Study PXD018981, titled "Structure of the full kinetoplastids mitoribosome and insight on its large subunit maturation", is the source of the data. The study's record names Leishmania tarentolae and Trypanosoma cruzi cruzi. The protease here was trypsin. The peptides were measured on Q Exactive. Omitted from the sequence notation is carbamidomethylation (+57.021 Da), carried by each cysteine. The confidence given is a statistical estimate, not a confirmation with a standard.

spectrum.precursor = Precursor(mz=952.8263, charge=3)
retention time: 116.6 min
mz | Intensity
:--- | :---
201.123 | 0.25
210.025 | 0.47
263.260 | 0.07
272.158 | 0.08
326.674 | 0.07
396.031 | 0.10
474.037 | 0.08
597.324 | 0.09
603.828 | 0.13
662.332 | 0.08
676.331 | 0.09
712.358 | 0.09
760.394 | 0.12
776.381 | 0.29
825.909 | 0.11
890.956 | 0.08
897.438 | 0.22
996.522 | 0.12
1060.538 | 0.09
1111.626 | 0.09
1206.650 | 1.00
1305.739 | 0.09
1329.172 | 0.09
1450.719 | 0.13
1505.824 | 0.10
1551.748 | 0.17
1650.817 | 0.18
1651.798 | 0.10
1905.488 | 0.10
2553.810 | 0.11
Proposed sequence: SIAEKGRYGNFQAEVPLVHYSSYLK
Probability correct: 90%
Elemental formula: C131H198N34O38 | Precursor mass error: -1.2 ppm | Order taken from the database: S1-I2, E4-N10, F11-Q12, A13-E14, P16-L17, S21-K25
Peak labels: b2 201.12, b3 272.16, y5 597.32, y10^2+ 603.83, b12^2+ 676.33, y6 760.39, b14^2+ 776.38, b15^2+ 825.91, y15^2+ 890.96, y7 897.44, y8 996.52, y10 1206.65, y11 1305.74, y13 1505.82, b14 1551.75, b15 1650.82